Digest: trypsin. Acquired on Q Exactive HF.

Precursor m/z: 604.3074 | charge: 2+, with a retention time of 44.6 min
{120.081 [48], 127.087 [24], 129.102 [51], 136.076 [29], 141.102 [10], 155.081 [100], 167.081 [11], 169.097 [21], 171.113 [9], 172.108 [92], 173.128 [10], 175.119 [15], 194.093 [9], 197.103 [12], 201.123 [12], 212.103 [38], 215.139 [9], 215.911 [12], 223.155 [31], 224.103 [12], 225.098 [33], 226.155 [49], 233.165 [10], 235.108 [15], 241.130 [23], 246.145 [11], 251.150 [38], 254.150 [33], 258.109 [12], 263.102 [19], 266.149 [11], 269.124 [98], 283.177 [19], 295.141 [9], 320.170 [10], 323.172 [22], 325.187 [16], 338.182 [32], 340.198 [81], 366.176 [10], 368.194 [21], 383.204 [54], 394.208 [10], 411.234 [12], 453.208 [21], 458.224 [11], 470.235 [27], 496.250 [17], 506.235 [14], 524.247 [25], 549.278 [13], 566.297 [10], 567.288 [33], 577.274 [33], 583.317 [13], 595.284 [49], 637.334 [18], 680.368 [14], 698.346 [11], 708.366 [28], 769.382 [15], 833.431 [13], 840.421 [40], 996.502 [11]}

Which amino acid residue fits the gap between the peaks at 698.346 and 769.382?
Observed difference: 71.036. Matching residue: alanine (A). Residue mass: 71.037.

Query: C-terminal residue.
Asparagine (N).

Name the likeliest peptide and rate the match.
{"GGPGVAADLSHIN": "90%", "GGPGVAADISHIN": "10%"}

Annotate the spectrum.
269.124 -> b4, 340.198 -> a5, 383.204 -> y3, 840.421 -> y8, 212.103 -> b3, 254.150 -> internal PGV, 567.288 -> y12-17(2+), 338.182 -> internal LSH, 470.235 -> y4, 241.130 -> a4, 368.194 -> b5, 453.208 -> y4-17, 325.187 -> internal PGVA, 769.382 -> y7, 583.317 -> y5, 258.109 -> internal AAD, 246.145 -> y2, 996.502 -> y10, 698.346 -> y6, 566.297 -> y5-17, 320.170 -> internal LSH-18, 366.176 -> y3-17, 194.093 -> b3-18

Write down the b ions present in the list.
b3, b4 and b5.

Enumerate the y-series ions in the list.
y2, y3, y4, y5, y6, y7, y8 and y10.

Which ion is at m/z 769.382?
m/z 769.382, ion y7, the last 7 residues (ADLSHIN), charge 1+.